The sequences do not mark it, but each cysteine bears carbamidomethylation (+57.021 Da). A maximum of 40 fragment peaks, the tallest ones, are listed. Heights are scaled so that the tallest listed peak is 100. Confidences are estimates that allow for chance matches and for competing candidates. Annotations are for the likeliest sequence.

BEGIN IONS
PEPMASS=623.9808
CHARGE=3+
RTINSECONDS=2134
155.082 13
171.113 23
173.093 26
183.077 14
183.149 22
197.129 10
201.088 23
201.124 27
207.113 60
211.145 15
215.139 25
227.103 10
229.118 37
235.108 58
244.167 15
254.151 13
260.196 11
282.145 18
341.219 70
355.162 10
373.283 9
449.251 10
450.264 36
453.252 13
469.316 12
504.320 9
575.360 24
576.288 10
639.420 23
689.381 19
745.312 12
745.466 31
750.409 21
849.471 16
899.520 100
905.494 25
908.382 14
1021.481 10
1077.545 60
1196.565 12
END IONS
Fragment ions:
- y3++, 197.129
- b6+, 745.312
- y6+, 750.409
- y7+, 849.471
- b7+, 908.382
- b8+, 1021.481
Rank 1: YLHSDEYLVEIDFVK
Confidence: strong, 90%
Also possible: none
Molecular formula: C88H128N18O27
Theoretical neutral mass: 1868.9196 Da
Intensity explained: 9%
Cleavages seen: 5 of 14
Observed mass: 1868.921 Da
Likely also present: GIGDCGIAMLIK (2+), giving b2+ 171.113, y2+ 260.196, y3+ 373.283, y4+ 504.320, y5+ 575.360, y7+ 745.466, y8+ 905.494, y10+ 1077.545

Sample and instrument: Conditions of this sample: organism: Plasmodium falciparum; strain: NF54; extract: streptavidin pull-down of biotinylated proteins; method: nanoLC-MS/MS Orbitrap Exploris 480 DDA positive mode. Proteins were proteolysed with trypsin. These are HCD spectra.